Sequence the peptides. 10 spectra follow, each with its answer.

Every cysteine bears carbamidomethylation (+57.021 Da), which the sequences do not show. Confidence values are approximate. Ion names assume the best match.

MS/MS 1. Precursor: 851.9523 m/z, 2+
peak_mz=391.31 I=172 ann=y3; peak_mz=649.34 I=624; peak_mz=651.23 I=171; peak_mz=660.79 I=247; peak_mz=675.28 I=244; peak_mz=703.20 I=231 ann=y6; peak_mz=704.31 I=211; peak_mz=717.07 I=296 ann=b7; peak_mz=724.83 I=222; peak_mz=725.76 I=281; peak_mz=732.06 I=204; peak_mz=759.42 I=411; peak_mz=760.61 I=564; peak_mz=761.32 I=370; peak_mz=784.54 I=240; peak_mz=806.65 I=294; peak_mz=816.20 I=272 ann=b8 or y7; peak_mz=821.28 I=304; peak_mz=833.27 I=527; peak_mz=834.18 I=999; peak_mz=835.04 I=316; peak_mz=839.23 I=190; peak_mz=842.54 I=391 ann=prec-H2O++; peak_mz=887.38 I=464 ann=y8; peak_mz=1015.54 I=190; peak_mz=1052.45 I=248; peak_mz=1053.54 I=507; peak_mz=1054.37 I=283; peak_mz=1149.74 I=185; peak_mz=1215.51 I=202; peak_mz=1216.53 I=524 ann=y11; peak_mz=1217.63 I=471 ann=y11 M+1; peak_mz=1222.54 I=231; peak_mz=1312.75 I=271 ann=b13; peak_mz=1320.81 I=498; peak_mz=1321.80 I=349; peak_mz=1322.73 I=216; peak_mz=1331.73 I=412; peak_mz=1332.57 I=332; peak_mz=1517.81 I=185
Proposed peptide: SSQALETVALQLASER 90%
PTMs: none | Molecular formula: C71H123N21O27 | Cleavages seen: 5 of 15 | Measured neutral mass: 1701.890 Da | Residues the ladder does not order: S1-L5, E6-T7, A9-L10, Q11-A13, S14-R16

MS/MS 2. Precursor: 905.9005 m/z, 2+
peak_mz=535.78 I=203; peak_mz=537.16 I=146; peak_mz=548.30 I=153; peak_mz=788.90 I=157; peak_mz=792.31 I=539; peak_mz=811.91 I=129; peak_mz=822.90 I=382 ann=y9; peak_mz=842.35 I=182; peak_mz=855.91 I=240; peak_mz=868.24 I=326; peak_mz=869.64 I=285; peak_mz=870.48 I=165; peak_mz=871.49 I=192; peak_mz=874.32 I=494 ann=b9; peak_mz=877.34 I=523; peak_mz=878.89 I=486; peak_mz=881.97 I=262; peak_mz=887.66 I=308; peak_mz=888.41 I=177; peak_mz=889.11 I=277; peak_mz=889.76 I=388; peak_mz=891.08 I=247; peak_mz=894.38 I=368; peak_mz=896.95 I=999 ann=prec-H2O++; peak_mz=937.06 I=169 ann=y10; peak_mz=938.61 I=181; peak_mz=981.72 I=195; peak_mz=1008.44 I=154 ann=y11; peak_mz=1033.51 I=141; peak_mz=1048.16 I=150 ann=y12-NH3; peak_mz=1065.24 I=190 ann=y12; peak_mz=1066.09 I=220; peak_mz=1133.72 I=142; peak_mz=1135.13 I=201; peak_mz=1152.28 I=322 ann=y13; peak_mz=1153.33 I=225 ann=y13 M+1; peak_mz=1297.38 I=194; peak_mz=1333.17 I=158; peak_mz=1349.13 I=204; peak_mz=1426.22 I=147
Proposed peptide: SDVEDLSGANGTEGGSSTK 90%
PTMs: none | Molecular formula: C70H115N21O35 | Cleavages seen: 5 of 18 | Measured neutral mass: 1809.786 Da | Residues the ladder does not order: S1-L6, G11-K19

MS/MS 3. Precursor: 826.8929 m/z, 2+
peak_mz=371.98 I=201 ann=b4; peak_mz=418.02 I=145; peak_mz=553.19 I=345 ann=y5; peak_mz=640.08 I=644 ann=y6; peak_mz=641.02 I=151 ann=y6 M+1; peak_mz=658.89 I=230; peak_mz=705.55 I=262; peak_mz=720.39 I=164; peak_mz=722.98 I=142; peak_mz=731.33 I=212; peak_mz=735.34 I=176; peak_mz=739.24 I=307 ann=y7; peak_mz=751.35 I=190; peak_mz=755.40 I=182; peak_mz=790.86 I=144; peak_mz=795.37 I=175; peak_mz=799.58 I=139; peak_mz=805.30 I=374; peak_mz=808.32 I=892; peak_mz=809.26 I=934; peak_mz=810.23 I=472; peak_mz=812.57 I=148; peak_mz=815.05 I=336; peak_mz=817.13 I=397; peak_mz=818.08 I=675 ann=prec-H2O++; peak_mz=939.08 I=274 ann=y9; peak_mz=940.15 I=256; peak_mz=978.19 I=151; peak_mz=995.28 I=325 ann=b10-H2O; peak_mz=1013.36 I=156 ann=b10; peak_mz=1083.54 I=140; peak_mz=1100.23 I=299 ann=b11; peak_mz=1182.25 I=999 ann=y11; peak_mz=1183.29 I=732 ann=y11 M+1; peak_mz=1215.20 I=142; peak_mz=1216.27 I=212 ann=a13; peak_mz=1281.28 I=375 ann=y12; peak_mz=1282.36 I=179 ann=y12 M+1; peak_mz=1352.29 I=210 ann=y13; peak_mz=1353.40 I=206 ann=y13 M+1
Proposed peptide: DGQAVDQISVSGSFDK 90%
PTMs: none | Molecular formula: C69H109N19O28 | Cleavages seen: 7 of 15 | Measured neutral mass: 1651.771 Da | Residues the ladder does not order: D1-Q3, D6-Q7, I8-S9, G12-K16

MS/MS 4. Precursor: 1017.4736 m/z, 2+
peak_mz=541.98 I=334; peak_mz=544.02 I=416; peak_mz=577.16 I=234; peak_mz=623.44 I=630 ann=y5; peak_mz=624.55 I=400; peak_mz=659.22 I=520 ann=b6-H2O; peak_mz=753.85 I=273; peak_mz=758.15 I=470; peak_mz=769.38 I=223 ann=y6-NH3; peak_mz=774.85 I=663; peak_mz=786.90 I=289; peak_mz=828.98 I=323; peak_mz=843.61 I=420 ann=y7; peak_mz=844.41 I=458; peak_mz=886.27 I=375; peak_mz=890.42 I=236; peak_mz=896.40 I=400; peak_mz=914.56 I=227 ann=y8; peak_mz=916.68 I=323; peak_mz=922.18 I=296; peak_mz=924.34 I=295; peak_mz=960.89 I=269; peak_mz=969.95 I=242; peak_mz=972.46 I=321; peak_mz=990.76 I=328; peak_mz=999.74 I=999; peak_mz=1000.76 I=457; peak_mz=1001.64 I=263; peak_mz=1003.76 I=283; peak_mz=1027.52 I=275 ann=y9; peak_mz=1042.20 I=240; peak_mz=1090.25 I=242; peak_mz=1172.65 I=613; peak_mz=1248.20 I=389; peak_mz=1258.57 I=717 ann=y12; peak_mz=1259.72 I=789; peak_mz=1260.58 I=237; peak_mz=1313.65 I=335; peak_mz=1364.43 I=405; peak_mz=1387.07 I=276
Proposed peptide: (+42.01)-SDSEESVSGSLAGYPTLHR 90%
PTMs: acetylation on the N-terminus | Molecular formula: C85H132N24O34 | Cleavages seen: 5 of 18 | Measured neutral mass: 2032.933 Da | Residues the ladder does not order: S1-V7, S8-S10, G13-Y14, P15-R19

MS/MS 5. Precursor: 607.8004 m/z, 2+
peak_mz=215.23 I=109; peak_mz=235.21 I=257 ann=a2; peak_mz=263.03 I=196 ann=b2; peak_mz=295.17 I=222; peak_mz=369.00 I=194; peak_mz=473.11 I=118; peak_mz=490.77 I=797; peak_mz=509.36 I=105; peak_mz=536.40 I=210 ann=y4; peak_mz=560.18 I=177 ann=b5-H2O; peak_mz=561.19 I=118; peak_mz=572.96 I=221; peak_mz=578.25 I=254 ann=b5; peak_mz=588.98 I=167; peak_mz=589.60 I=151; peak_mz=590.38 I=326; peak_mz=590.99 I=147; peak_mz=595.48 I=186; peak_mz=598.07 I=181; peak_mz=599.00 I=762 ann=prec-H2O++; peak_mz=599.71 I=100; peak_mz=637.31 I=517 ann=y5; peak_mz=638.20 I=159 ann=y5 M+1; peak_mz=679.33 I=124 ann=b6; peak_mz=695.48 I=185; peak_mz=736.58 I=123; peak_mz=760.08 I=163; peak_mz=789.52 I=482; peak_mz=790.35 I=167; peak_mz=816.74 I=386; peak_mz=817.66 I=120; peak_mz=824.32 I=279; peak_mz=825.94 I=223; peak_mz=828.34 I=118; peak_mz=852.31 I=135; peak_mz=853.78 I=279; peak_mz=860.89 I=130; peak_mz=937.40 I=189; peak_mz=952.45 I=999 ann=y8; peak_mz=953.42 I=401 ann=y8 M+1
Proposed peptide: YVDTVTPEYK 90%
PTMs: none | Molecular formula: C56H83N11O19 | Cleavages seen: 3 of 9 | Measured neutral mass: 1213.586 Da | Residues the ladder does not order: Y1-V2, D3-V5, P7-K10

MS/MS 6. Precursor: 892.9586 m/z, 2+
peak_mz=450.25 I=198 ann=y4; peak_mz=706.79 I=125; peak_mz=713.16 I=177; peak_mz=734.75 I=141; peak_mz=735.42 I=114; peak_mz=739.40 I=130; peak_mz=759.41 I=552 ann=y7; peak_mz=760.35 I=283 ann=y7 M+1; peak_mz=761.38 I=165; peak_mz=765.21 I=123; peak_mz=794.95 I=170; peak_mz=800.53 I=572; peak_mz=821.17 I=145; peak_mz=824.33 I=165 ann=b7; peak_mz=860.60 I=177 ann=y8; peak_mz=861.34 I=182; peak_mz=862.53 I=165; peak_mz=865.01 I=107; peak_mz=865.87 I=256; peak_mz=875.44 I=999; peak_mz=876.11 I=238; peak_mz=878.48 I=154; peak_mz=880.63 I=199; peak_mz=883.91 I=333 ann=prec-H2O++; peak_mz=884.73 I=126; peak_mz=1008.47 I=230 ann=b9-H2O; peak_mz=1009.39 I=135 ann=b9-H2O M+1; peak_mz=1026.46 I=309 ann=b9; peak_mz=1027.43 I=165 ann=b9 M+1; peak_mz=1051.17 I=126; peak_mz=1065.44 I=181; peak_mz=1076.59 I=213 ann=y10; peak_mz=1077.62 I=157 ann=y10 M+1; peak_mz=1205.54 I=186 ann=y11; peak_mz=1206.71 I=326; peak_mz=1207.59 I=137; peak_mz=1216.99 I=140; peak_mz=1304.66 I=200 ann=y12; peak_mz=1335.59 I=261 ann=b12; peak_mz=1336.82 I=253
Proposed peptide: AFVYVEDTTPLVSTSR 99%
PTMs: none | Molecular formula: C80H125N19O27 | Cleavages seen: 7 of 15 | Measured neutral mass: 1783.903 Da | Residues the ladder does not order: A1-Y4, P10-V12, S13-R16

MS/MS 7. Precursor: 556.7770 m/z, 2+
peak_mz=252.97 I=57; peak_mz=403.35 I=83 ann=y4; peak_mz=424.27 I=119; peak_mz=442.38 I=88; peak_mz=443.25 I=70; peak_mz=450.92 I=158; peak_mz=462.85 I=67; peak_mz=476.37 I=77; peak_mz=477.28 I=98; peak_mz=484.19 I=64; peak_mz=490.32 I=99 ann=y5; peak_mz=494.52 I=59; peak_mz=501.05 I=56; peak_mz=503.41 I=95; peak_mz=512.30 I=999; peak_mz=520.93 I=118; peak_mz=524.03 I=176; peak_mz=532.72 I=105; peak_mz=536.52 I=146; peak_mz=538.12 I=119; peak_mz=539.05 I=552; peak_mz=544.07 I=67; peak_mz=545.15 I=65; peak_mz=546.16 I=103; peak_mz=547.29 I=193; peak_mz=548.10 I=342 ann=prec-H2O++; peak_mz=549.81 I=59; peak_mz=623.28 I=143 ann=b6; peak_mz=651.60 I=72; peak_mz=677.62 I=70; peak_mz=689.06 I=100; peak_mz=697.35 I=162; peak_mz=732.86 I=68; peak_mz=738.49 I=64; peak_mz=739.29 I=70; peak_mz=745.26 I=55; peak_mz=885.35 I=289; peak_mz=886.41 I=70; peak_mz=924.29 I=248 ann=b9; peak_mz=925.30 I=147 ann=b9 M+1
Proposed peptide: YESATASTLVA 90%
PTMs: none | Molecular formula: C48H77N11O19 | Cleavages seen: 3 of 10 | Measured neutral mass: 1111.539 Da | Residues the ladder does not order: Y1-A6, T8-L9, V10-A11

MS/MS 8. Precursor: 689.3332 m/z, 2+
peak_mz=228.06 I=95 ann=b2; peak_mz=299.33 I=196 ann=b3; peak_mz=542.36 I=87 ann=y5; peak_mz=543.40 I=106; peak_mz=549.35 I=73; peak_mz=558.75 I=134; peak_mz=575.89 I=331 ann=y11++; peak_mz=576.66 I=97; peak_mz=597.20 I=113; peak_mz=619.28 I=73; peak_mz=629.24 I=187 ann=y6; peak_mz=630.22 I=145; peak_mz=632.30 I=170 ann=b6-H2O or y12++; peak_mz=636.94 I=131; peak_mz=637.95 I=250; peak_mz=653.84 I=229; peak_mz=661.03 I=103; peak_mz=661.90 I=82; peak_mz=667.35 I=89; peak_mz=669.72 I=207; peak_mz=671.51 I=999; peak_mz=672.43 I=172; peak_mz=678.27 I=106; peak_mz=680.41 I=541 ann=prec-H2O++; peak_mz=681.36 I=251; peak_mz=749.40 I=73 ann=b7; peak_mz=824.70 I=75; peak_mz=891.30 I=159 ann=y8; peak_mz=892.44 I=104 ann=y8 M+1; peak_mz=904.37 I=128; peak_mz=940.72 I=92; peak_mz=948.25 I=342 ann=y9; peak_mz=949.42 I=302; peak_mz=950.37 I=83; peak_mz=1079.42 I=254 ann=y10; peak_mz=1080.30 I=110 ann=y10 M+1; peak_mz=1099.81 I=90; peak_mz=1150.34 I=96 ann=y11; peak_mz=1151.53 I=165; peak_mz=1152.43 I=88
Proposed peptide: NIAMGYVSSGNHK 99%
PTMs: none | Molecular formula: C58H92N18O19S | Cleavages seen: 6 of 12 | Measured neutral mass: 1376.652 Da | Residues the ladder does not order: N1-I2, Y6-V7, S9-K13

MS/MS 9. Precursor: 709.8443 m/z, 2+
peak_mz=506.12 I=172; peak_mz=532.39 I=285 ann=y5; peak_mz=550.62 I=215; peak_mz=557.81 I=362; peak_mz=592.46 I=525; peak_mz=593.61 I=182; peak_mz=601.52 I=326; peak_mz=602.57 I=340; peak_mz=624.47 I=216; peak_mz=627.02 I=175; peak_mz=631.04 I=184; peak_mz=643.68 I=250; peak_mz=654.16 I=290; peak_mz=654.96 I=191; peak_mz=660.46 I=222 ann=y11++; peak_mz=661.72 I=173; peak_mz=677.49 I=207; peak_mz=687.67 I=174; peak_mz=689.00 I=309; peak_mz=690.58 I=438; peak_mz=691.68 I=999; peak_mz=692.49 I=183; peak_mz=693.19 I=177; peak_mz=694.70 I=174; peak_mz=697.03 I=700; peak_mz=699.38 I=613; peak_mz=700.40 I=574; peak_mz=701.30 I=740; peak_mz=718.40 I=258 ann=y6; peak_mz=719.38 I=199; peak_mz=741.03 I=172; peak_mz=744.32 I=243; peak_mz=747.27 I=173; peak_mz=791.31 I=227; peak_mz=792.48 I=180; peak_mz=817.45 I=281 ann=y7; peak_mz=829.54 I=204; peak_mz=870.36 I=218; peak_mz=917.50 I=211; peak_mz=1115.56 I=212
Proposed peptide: VEEDEVWSQVAK 90%
PTMs: none | Molecular formula: C62H95N15O23 | Cleavages seen: 4 of 11 | Measured neutral mass: 1417.674 Da | Residues the ladder does not order: E2-E5, S8-K12

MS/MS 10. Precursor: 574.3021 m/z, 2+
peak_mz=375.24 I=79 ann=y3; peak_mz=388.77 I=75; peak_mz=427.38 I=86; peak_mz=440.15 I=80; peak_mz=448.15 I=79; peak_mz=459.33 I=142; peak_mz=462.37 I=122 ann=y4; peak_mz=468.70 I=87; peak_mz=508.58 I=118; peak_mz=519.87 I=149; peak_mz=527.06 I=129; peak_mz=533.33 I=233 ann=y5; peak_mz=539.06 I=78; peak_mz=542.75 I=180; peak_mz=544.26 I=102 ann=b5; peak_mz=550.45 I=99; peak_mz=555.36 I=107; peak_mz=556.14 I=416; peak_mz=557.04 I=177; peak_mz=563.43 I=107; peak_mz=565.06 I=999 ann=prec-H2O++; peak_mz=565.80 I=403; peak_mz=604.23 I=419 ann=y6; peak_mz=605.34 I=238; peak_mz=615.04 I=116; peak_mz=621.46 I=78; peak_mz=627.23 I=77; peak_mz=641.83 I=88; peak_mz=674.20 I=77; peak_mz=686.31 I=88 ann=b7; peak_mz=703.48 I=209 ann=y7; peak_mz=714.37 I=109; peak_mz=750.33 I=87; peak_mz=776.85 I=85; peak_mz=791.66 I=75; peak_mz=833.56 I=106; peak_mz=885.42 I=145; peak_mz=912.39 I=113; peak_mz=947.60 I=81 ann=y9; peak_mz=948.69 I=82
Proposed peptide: LSDEVAASSLR 99%
PTMs: none | Molecular formula: C47H82N14O19 | Cleavages seen: 6 of 10 | Measured neutral mass: 1146.590 Da | Residues the ladder does not order: L1-S2, D3-E4, S9-R11

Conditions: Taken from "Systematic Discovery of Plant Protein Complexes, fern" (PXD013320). Material from Ceratopteris richardii was analysed. The digest was prepared with trypsin. The experiment used Orbitrap Fusion as its mass spectrometer. Fragment tolerance: 0.5 m/z.